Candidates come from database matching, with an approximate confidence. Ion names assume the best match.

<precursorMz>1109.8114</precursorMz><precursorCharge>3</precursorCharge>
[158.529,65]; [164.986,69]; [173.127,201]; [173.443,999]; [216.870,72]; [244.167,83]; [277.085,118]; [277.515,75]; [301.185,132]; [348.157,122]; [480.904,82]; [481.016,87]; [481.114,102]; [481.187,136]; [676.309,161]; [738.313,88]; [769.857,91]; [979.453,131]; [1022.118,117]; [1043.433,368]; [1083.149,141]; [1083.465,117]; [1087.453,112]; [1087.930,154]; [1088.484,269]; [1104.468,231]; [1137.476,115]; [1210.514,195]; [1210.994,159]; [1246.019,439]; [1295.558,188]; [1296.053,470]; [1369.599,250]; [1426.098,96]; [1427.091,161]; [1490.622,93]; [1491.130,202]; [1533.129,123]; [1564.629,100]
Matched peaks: 173.13 a2; 244.17 y2; 301.19 y3; 348.16 b3; 676.31 y12(2+); 738.31 b6; 979.45 y9; 1087.45 y19(2+); 1210.51 b21(2+); 1246.02 y22(2+); 1295.56 y23(2+); 1296.05 y23(2+) 13C; 1426.10 y25(2+); 1490.62 y26(2+); 1491.13 y26(2+) 13C
Candidate peptides:
- TVM[Oxidation]ENFVAFVDKC[Carboxymethyl]C[Carboxymethyl]AADDKEAC[Carboxymethyl]FAVEGPK (highly likely, 90%)
Modifications: oxidation on M3, carboxymethylation on C13, carboxymethylation on C14 and carboxymethylation on C22; Monoisotopic mass: 3326.4128 Da; Mass error: -0.1 ppm; Intensity explained: 39%; Bonds covered: 10 of 28; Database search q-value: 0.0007; Taxon: Bos taurus; Order not fixed by the main ion series: T1-M3, N5-F6, A8-V10, D11-D17, D18-E20, C22-E26, P28-K29

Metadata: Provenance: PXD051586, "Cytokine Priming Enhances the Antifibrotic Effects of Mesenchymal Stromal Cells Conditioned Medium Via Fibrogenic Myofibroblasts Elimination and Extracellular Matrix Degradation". This one is from Homo sapiens. Conditions of this sample: strain: adipose-derived mesenchymal stromal cells; material: conditioned medium; treatment: none (resting); extract: proteins retained on 3 kDa filter. Digestion was done with trypsin. Spectra were acquired on Orbitrap Fusion.